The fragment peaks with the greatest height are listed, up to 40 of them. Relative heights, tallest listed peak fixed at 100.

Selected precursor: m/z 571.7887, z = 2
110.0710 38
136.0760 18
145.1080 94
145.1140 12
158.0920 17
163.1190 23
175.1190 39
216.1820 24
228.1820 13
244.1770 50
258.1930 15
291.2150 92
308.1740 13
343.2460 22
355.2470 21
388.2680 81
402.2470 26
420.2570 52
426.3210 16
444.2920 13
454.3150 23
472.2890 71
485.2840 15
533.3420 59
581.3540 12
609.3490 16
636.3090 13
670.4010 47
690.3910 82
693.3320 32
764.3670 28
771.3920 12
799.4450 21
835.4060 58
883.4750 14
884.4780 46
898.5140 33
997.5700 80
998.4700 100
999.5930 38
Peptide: [iTRAQ4plex]-YAAGPSYGGR
Assignment confidence: high
Not ruled out: none found
Modified residues: an iTRAQ 4-plex tag on the N-terminus
Calculated monoisotopic mass: 1141.5638 Da
Precursor error: -0.8 ppm
Bond coverage: 5 of 9
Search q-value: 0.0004
Neutral mass: 1141.563 Da
Specificity: one end was not made by the enzyme
Ion assignments: 175.1190 -> y1 +R | 636.3090 -> y6 | 693.3320 -> y7 +G | 764.3670 -> y8 +A | 835.4060 -> y9 +A | 308.1740 -> b1 +[iTRAQ4plex]-Y | 158.0920 -> y1-NH3 | 136.0760 -> imm. Y | 145.1080 -> tag ion

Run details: Taxon: Mus musculus. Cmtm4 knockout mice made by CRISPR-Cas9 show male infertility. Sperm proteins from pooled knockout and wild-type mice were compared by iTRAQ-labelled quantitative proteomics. Sample details: material: sperm; itraq mix: Cmtm4 knockout and wild type. Proteins were cut into peptides with trypsin. Mass spectrometer used: Q Exactive.